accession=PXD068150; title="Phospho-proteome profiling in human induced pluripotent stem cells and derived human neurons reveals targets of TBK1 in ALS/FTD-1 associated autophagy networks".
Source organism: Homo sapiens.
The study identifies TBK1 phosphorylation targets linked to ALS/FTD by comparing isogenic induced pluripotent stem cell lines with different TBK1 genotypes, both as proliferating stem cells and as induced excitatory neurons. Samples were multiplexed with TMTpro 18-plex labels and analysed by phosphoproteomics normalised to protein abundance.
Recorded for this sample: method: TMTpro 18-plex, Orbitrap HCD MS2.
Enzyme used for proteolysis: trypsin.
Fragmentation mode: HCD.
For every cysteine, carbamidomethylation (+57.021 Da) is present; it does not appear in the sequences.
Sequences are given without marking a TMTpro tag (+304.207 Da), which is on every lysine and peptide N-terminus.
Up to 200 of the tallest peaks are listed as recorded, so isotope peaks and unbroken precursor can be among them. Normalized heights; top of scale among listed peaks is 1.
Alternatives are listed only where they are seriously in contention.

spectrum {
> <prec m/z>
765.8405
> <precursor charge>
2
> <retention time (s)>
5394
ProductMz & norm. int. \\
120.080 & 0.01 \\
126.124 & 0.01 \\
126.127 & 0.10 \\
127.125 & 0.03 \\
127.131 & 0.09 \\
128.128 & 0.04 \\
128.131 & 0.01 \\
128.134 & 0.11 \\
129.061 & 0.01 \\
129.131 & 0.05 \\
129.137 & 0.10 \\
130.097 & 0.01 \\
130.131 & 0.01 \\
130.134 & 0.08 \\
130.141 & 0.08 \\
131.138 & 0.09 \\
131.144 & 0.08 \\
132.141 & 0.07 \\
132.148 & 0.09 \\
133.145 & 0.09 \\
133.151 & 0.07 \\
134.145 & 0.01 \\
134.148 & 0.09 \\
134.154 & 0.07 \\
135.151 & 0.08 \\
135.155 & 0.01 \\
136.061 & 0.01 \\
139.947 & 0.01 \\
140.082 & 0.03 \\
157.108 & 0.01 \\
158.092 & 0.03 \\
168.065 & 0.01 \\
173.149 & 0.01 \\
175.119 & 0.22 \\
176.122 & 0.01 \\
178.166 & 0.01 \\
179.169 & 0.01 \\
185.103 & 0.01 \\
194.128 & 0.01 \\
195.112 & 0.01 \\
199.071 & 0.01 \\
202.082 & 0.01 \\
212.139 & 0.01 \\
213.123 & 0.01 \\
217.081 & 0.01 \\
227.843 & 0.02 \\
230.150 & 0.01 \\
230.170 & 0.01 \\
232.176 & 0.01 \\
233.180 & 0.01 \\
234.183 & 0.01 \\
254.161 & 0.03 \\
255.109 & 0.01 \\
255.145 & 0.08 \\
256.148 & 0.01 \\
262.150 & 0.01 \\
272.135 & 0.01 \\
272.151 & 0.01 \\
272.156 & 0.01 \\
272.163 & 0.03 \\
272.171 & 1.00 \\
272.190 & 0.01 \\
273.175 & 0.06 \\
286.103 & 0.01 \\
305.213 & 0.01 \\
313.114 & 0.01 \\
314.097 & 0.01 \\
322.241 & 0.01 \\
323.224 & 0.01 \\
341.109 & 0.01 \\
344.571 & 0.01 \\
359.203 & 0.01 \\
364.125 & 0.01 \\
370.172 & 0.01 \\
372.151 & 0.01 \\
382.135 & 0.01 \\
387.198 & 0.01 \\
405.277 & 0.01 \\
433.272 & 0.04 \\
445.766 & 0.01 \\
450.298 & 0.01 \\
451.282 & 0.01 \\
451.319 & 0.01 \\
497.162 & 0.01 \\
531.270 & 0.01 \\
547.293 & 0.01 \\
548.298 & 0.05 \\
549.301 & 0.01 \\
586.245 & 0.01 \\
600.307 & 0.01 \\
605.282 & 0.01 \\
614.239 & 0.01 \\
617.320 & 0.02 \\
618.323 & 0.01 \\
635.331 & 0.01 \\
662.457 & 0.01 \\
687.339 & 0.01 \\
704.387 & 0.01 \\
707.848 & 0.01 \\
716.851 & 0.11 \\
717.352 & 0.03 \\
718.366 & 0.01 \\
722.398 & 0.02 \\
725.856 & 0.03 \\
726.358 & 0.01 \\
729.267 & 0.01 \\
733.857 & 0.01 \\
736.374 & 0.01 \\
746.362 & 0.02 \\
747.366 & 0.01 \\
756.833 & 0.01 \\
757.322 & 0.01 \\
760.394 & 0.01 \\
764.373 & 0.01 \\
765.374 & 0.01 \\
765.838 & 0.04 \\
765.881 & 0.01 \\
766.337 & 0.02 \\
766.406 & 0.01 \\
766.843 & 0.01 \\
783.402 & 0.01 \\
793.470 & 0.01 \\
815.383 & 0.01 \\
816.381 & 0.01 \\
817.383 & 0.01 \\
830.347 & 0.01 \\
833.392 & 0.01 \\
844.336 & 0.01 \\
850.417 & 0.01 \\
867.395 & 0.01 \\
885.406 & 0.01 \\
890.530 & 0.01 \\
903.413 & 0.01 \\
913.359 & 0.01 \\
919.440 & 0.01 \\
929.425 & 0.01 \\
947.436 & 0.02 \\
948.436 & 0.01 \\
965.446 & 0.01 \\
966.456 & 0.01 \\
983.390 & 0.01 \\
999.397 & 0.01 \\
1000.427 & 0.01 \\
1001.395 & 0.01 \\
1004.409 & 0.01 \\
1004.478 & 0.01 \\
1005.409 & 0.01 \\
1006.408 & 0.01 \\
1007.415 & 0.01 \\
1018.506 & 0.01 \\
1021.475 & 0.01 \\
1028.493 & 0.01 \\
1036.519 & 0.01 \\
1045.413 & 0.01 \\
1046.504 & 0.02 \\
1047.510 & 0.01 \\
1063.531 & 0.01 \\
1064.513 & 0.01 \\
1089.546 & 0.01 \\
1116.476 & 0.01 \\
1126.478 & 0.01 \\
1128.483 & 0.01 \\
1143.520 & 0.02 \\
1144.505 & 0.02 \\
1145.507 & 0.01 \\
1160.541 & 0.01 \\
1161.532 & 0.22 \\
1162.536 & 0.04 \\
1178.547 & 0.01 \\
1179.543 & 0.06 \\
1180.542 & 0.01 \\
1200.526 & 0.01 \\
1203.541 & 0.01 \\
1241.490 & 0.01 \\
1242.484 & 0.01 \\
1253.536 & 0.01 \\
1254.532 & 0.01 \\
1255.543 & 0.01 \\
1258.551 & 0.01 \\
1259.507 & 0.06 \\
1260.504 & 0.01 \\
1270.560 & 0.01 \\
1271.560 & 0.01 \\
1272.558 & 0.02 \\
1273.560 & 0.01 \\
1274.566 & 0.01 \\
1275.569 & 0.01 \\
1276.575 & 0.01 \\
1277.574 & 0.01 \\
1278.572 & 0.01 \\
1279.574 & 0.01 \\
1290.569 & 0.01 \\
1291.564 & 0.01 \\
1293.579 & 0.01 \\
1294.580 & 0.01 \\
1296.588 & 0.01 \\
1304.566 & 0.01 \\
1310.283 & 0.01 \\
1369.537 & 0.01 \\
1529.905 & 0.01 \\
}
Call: QDS(ph)ESNVDPR (probable, 85%) / QDSES(ph)NVDPR (unlikely, 10%)
Calculated mass: 1529.6684 Da; Precursor mass error: -1.3 ppm; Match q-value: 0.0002; From protein: Ubiquitin carboxyl-terminal hydrolase 9Y (USP9Y, O00507); Location: 1607-1616
Interpreted peaks under the best match:
mz,ion
272.171,y(2)
175.119,y(1)
1161.532,b(8)-H3PO4
716.851,parent-H3PO4 2+
128.134,reporter ion
126.127,reporter ion
129.137,reporter ion
133.145,reporter ion
134.148,reporter ion
132.148,reporter ion
131.138,reporter ion
127.131,reporter ion
131.144,reporter ion
130.141,reporter ion
130.134,reporter ion
255.145,y(2)-NH3
135.151,reporter ion
132.141,reporter ion
133.151,reporter ion
134.154,reporter ion
1259.507,b(8)
273.175,y(2) iso1
129.131,reporter ion
548.298,b(2)
765.838,parent 2+
128.128,reporter ion
1162.536,b(8)-H3PO4 iso1
433.272,b(1)
717.352,parent-H3PO4 2+ iso1
158.092,y(1)-NH3
254.161,y(2)-H2O
127.125,reporter ion
617.320,b(3)-H3PO4
746.362,b(4)-H3PO4
1046.504,b(7)-H3PO4
947.436,b(6)-H3PO4
766.337,parent 2+ iso1
1260.504,b(8) iso1
305.213,intact tag
885.406,y(8)-H3PO4
687.339,y(6)
157.108,y(1)-H2O
370.172,y(3)-NH3
1241.490,b(8)-H2O
833.392,b(5)-H3PO4
176.122,y(1) iso1
816.381,y(7)
405.277,a(1)
1000.427,y(9)-H3PO4
1045.413,b(6)
756.833,parent-H2O 2+
256.148,y(2)-NH3 iso1
1242.484,b(8)-H2O iso1
128.131,reporter ion
549.301,b(2) iso1
618.323,b(3)-H3PO4 iso1
983.390,y(8)
817.383,y(7) iso1
199.071,int ES-H2O
948.436,b(6)-H3PO4 iso1
913.359,b(5)-H2O
126.124,reporter ion
747.366,b(4)-H3PO4 iso1
1047.510,b(7)-H3PO4 iso1
766.843,parent 2+ iso2
844.336,b(4)
202.082,int SN
387.198,y(3)
217.081,int ES
600.307,y(5)
130.131,reporter ion
531.270,b(2)-NH3
135.155,reporter ion
1126.478,b(7)-H2O
757.322,parent-NH3 2+
134.145,reporter ion